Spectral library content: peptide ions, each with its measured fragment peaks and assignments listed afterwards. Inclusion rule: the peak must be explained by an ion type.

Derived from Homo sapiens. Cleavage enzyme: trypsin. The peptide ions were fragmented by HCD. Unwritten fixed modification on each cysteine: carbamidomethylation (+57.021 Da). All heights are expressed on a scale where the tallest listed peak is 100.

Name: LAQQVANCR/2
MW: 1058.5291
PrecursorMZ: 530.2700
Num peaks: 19
101.071 32 Imm-Q
157.133 31 a2
175.118 16 y1
185.128 24 b2
313.186 11 b3
318.122 6 y2-NH3
328.161 10 AQQ internal
335.149 9 y2
432.164 8 y3-NH3
441.243 6 b4
449.191 25 y3
503.202 9 y4-NH3
520.228 100 y4
619.296 79 y5
730.328 15 y6-NH3
747.355 84 y6
858.386 26 y7-NH3
875.412 33 y7
946.452 20 y8
Probability: 0.99

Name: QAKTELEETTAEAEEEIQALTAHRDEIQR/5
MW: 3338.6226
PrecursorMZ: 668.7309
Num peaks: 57
101.071 5 a1
102.055 32 Imm-E
145.097 6 TA-CO internal
155.081 5 TA-H2O internal
173.092 21 TA internal
183.076 4 b2-NH3
185.093 4 TT-H2O internal
201.087 26 AE internal
203.103 4 TT internal
213.087 4 TE-H2O internal
231.099 3 TE internal
241.083 11 EE-H2O internal
242.149 4 IQ internal
259.093 15 EE internal
272.124 3 AEA internal
302.134 4 TAE internal
330.128 3 EAE internal
391.705 4 b7-H2O^2+
400.708 5 b7^2+
456.224 6 b8-H2O^2+
465.231 11 b8^2+
477.247 4 y7^2+
479.923 5 y12^3+
506.750 12 b9-H2O^2+
512.770 3 y8^2+
517.617 5 y13^3+
540.276 3 b5-H2O
541.259 6 b5-NH3
557.276 15 b10-H2O^2+
558.289 3 b5
563.292 25 y9^2+
619.833 43 y10^2+
654.346 7 b6-NH3
655.352 68 y11^2+
657.316 13 b12-H2O^2+
666.324 4 b12^2+
670.337 18 y17^3+
710.381 5 y12-H2O^2+
710.871 11 y12-NH3^2+
713.348 7 y18^3+
719.382 100 y12^2+
737.034 12 y19^3+
770.711 7 y20^3+
775.924 56 y13^2+
783.397 6 b7-NH3
800.418 6 b7
821.872 5 b15-H2O^2+
840.445 48 y14^2+
886.397 13 b16-H2O^2+
895.950 4 y15-H2O^2+
904.970 46 y15^2+
929.463 4 b8
960.469 6 y16-H2O^2+
969.488 30 y16^2+
1005.005 43 y17^2+
1069.523 19 y18^2+
1105.053 4 y19^2+
Probability: 0.99

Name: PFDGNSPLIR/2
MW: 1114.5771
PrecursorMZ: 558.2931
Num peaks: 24
120.081 42 Imm-F
158.092 2 y1-NH3
175.119 19 y1
183.149 3 PL-CO internal
211.144 3 PL internal
217.133 68 a2
245.128 14 b2
271.176 3 y2-NH3
288.202 3 y2
332.163 3 a3
360.155 10 b3
417.176 3 b4
481.312 8 y4-NH3
498.338 19 y4
585.370 14 y5
699.414 9 y6
739.409 3 y7-NH3
756.434 62 y7
853.450 3 y8-H2O
854.439 6 y8-NH3
871.461 100 y8
1000.518 5 y9-H2O
1001.507 3 y9-NH3
1018.529 69 y9
Probability: 0.99

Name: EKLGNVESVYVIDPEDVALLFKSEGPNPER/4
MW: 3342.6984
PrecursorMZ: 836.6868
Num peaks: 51
120.080 10 Imm-F
136.075 59 Imm-Y
175.119 15 y1
185.165 10 VI-CO internal
199.107 7 PE-CO internal
201.123 8 VE-CO internal
213.159 6 VI internal
227.102 12 PE internal
229.118 10 VE internal
240.134 13 b2-H2O
263.139 15 b5-NH3^2+
328.186 7 VID internal
342.129 35 DPE internal
401.213 10 y3
420.215 6 b8-H2O^2+
441.197 17 PEDV internal
457.155 16 DPED internal
507.253 8 y9^2+
512.233 18 PEDVA internal
580.788 5 y10^2+
612.307 8 y5
623.350 7 b6-H2O
625.318 16 PEDVAL internal
633.325 22 y17^3+
641.365 5 b6
669.330 34 y6
693.870 8 y12^2+
729.390 16 y13^2+
778.924 13 y14^2+
798.371 12 y7
839.423 13 b8-H2O
857.435 10 b8
885.404 50 y8
900.957 10 y16^2+
938.491 17 b9-H2O
940.481 6 y17-H2O^2+
949.484 100 y17^2+
956.502 27 b9
1006.997 41 y18^2+
1013.498 32 y9
1063.540 23 y19^2+
1101.553 9 b10-H2O
1113.079 6 y20^2+
1113.572 10 y20^2+ iso1
1119.566 28 b10
1160.567 55 y10
1218.635 18 b11
1273.650 37 y11
1386.734 22 y12
1457.771 30 y13
1556.836 7 y14
Probability: 0.99

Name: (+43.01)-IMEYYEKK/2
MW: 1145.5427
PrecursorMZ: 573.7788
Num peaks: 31
84.045 5 Imm-E-H2O
84.081 20 Imm-K-NH3
86.097 60 Imm-L/I
102.055 4 Imm-E
104.053 18 Imm-M
129.102 100 a1
130.086 8 y1-NH3
136.076 28 Imm-Y
147.113 12 y1
157.097 26 b1
233.095 3 ME-CO internal
240.134 11 EK-H2O internal
257.197 2 y2-H2O
258.145 4 EK internal
261.090 10 ME internal
265.118 3 EY-CO internal
275.207 13 y2
288.137 5 b2
293.113 9 EY internal
299.138 4 YY-CO internal
327.134 4 YY internal
386.240 4 y3-H2O
404.252 4 y3
417.179 1 b3
424.152 6 MEY internal
456.176 3 EYY internal
567.314 7 y4
730.374 9 y5
841.410 1 y6-H2O
859.419 9 y6
990.461 8 y7
Probability: 0.99